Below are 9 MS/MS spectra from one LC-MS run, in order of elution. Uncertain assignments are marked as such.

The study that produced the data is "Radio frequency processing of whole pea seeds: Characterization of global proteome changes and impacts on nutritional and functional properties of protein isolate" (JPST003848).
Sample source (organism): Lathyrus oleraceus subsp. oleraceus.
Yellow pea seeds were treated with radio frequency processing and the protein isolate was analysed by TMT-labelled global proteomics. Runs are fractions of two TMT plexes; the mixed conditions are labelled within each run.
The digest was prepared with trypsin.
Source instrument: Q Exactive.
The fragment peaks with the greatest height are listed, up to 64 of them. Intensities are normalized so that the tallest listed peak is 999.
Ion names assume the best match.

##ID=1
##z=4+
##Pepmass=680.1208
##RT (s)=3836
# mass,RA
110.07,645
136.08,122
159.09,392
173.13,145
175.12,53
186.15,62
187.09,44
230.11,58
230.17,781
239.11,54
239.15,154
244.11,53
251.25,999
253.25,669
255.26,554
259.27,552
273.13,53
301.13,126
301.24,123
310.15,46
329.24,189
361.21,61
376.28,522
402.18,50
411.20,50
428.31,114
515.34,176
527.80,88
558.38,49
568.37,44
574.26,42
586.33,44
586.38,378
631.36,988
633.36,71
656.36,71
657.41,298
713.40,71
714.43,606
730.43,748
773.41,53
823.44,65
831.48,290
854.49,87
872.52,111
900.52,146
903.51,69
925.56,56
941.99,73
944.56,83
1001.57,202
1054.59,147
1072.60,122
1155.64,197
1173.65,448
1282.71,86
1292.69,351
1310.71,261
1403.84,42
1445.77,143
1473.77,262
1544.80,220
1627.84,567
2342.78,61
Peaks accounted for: immonium H (110.07), immonium Y (136.08), immonium W (159.09), int. TQ (230.11), tag ion (230.17), int. TH (239.11), int. GW (244.11), int. HY-CO (273.13), int. HY (301.13), a1 (301.24), int. ATH (310.15), b1 (329.24), y1 (376.28), int. THY (402.18), int. TATH (411.20), b2 (428.31), b3 (515.34), a4 (558.38), b4-H2O (568.37), b4 (586.38), y4 (631.36), b5 (657.41), y5-NH3 (713.40), b6 (714.43), y5 (730.43), b14++ (823.44), y6 (831.48), a7 (872.52), b7 (900.52), y7 (944.56), b8 (1001.57), b9-H2O (1054.59), b9 (1072.60), b10-H2O (1155.64), b10 (1173.65), a11 (1282.71), b11-H2O (1292.69), b11 (1310.71), a12 (1445.77), b12 (1473.77), b13 (1544.80), b14-H2O (1627.84)
Best match: [TMT6plex]-VVSAAGWTATHYATQLTVD[Dehydrated]GTK[TMT6plex]
P(correct): 0.45
Also possible: [TMT6plex]-VVSAAGWTATHYATQLTVDGT[Dehydrated]K[TMT6plex] - 0.40
Measured neutral mass: 2716.454 Da

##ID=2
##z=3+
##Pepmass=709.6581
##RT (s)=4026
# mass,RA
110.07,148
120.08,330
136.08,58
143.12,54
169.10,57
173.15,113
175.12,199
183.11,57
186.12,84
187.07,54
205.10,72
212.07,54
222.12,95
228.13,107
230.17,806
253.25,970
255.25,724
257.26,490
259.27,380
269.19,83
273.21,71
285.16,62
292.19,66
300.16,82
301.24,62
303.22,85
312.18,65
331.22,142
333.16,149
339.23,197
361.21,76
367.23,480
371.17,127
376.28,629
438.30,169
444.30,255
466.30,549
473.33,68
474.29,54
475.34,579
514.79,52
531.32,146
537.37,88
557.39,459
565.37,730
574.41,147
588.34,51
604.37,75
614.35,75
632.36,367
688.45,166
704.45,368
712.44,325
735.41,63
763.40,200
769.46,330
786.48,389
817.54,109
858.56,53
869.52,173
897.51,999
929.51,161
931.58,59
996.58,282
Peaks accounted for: immonium H (110.07), immonium F (120.08), y1 (175.12), tag ion (230.17), y2 (312.18), b1 (361.21), b2 (474.29), b3 (531.32), a4 (604.37), b4-H2O (614.35), b4 (632.36), a5 (735.41), b5 (763.40)
Best match: [+229.1629]-MLGTMAGGAADC[+45.9877]QFWHR
P(correct): 0.70
Measured neutral mass: 2125.952 Da

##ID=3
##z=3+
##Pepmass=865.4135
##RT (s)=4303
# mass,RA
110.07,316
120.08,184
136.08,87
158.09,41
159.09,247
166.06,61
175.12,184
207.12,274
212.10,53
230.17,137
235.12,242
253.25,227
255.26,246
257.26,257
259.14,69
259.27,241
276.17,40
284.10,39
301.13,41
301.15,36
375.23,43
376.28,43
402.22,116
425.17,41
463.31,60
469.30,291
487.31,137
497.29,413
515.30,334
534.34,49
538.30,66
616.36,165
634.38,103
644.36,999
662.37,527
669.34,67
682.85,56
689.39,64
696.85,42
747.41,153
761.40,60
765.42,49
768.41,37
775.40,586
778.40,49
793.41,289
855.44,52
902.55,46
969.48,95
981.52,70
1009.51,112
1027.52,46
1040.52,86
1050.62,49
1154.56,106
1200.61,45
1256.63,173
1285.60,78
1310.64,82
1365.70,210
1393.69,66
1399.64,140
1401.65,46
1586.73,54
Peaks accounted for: -
Best match: no reliable match
Measured neutral mass: 2593.219 Da

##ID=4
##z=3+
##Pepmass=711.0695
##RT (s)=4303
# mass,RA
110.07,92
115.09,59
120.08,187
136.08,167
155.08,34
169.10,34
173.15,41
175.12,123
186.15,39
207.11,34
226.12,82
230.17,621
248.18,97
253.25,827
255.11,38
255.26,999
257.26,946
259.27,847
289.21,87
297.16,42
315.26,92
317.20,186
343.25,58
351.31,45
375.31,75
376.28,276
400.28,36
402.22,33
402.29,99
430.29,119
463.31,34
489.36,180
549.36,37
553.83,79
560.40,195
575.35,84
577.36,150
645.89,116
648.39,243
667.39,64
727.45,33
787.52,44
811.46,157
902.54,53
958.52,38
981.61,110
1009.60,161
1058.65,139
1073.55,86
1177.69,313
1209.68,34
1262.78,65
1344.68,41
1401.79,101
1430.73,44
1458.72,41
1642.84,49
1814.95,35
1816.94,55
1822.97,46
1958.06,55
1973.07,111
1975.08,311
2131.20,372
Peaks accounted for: immonium F (120.08), immonium Y (136.08), tag ion (230.17), a1 (289.21), b1 (317.20), y1 (376.28), a2 (402.29), b2 (430.29), y2 (489.36), a3 (549.36), y3 (560.40), b3 (577.36), b4 (648.39), y5 (787.52), b5 (811.46), b6 (958.52), y7 (1058.65), b7 (1073.55), b9 (1344.68), a10 (1430.73), b10 (1458.72), b12 (1642.84), precursor (2131.20)
Best match: [TMT6plex]-SLFAYFDRDNIALK[TMT6plex]
P(correct): 0.99
Chemical formula: C94[13C]8H157N21[15N]2O26; Precursor mass error: -0.6 ppm; Intensity explained: 35%; Cleavages seen: 12 of 13; Measured neutral mass: 2130.187 Da; Cleavage: one end was not made by the enzyme; Stretches of unproven order: R8-D9

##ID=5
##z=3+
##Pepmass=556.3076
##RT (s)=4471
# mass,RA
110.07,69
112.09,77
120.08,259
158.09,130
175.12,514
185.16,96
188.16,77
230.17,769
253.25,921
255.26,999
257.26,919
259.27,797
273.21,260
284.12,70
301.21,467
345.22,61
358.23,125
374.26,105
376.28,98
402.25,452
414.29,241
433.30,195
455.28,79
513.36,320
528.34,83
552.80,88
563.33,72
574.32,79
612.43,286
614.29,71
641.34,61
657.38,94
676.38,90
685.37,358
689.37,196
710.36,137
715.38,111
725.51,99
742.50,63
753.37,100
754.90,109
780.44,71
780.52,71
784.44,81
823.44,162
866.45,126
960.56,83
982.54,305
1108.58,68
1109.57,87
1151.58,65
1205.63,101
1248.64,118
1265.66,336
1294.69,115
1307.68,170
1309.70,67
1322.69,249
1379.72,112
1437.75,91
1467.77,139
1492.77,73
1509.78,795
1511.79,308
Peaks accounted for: -
Best match: unknown
Measured neutral mass: 1665.901 Da

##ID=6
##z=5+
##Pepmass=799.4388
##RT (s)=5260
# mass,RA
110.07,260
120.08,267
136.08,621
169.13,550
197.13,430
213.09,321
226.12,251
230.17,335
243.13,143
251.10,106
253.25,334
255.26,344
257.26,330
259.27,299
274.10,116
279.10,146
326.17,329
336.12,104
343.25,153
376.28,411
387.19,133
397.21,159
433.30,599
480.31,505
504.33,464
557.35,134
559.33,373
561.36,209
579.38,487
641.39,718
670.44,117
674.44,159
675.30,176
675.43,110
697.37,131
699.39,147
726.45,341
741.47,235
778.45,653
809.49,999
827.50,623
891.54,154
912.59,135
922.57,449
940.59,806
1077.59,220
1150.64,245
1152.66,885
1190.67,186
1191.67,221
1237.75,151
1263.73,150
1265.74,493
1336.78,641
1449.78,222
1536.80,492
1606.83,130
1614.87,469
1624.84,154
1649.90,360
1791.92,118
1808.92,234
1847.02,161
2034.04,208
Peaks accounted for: immonium H (110.07), immonium F (120.08), immonium Y (136.08), int. PV-CO (169.13), int. PV (197.13), int. PD (213.09), tag ion (230.17), int. LE (243.13), int. YD-CO (251.10), int. SGE (274.10), int. YD (279.10), int. LPD (326.17), int. DYG (336.12), b1 (343.25), y1 (376.28), int. ISGE (387.19), int. PDLA (397.21), b2 (480.31), y2 (504.33), b3 (579.38), y3 (641.39), int. PDLAYD (675.30), b4 (726.45), y4 (778.45), b5-H2O (809.49), b5 (827.50), y5 (891.54), b6-H2O (922.57), b6 (940.59), y7 (1150.64), b8 (1152.66), a9 (1237.75), y8 (1263.73), b9 (1265.74), b10 (1336.78), y10 (1449.78), y11 (1536.80), b12 (1614.87), y12 (1649.90)
Best match: [TMT6plex]-LHVFTLPDLAYDYGALEPVISGEIMQIHHQK[TMT6plex]
P(correct): 0.99
Chemical formula: C179[13C]8H288N42[15N]2O50S; Precursor mass error: +7.5 ppm; Intensity explained: 73%; Cleavages seen: 20 of 30; Measured neutral mass: 3992.158 Da; Cleavage: one end was not made by the enzyme; Stretches of unproven order: P7-D8, Y11-D12, Y13-V19, G22-E23, M25-Q26

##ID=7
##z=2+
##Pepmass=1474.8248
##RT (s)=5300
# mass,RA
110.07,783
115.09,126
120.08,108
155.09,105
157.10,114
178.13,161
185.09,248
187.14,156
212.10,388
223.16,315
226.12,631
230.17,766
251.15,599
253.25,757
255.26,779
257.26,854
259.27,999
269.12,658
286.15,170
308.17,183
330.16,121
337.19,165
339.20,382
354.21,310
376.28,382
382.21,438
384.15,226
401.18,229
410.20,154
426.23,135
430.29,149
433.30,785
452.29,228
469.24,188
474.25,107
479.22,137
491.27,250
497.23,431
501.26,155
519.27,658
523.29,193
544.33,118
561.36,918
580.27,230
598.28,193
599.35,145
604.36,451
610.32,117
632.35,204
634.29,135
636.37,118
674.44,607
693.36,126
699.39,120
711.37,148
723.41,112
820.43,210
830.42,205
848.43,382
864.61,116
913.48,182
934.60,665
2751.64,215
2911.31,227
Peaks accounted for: immonium H (110.07), immonium F (120.08), a2 (187.14), tag ion (230.17), int. PNG (269.12), int. GLH (308.17), b3 (330.16), int. PQL (339.20), y1 (376.28), int. PNGL (382.21), int. DPNG (384.15), int. PSPQ (410.20), int. SPQL (426.23), y2 (433.30), int. PQLI (452.29), int. PNGLH (519.27), int. PSPQL (523.29), y3-NH3 (544.33), y3 (561.36), b6-H2O (580.27), b6 (598.28), int. PQLIF (599.35), int. PNGLHL (632.35), int. PSPQLI (636.37), y4 (674.44), b7-H2O (693.36), b7 (711.37), a8 (820.43), b8-H2O (830.42), b8 (848.43), y6 (934.60)
Best match: TIDPNGLHLPSFSPSPQLIFIIQGK[TMT6plex]
P(correct): 0.90
Chemical formula: C135[13C]4H219N32[15N]O37; Precursor mass error: -0.8 ppm; Intensity explained: 51%; Cleavages seen: 9 of 24; Measured neutral mass: 2947.635 Da; Stretches of unproven order: T1-D3, P4-G6, L9-I19, F20-I21

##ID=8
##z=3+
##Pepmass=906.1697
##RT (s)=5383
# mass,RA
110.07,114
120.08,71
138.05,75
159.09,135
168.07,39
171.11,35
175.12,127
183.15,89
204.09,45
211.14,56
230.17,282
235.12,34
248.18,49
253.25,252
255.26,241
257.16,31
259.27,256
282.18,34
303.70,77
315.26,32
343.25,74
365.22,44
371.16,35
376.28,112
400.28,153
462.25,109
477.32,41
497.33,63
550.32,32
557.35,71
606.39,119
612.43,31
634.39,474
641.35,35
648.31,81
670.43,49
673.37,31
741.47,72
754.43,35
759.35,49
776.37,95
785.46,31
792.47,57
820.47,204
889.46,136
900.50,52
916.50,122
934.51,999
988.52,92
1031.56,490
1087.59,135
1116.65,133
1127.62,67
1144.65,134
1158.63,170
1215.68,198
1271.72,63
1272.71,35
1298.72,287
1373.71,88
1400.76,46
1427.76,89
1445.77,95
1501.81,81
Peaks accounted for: immonium H (110.07), immonium W (159.09), int. AV (171.11), y1 (175.12), int. PL-CO (183.15), int. PL (211.14), tag ion (230.17), int. PH (235.12), y2-NH3 (257.16), int. PLA (282.18), a1 (315.26), b1 (343.25), b2 (400.28), y4 (462.25), b3 (497.33), a4 (606.39), b4 (634.39), y6 (648.31), y7-NH3 (759.35), y7 (776.37), a5 (792.47), b5 (820.47), y8 (889.46), precursor-NH3+++ (900.50), b6-H2O (916.50), b6 (934.51), y9 (988.52), b7 (1031.56), y10 (1087.59), a8 (1116.65), b8-NH3 (1127.62), b8 (1144.65), y11 (1158.63), b9 (1215.68), y12 (1271.72), b10-H2O (1298.72), y13 (1400.76), b11-H2O (1427.76), b11 (1445.77), y14 (1501.81)
Best match: [TMT6plex]-LGPHWNPLATEIAVVLQGEGMVR
P(correct): 0.99
Chemical formula: C120[13C]4H199N32[15N]O33S; Precursor mass error: +5.1 ppm; Intensity explained: 76%; Cleavages seen: 19 of 22; Measured neutral mass: 2715.487 Da; Cleavage: one end was not made by the enzyme; Stretches of unproven order: G18-E19, G20-V22

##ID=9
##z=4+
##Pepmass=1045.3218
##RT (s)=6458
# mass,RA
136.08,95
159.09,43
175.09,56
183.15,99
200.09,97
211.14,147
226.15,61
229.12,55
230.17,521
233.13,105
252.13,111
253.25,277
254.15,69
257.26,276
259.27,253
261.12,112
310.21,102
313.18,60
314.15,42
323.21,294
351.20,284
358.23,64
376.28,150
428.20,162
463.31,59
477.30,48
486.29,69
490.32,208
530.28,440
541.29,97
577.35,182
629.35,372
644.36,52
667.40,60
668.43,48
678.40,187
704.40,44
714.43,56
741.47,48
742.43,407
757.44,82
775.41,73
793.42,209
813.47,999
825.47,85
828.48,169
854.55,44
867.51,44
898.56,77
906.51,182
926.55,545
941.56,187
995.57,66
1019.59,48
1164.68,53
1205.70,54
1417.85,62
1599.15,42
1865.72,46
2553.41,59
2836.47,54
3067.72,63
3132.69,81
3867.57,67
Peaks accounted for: -
Best match: no peptide assigned
Measured neutral mass: 4177.258 Da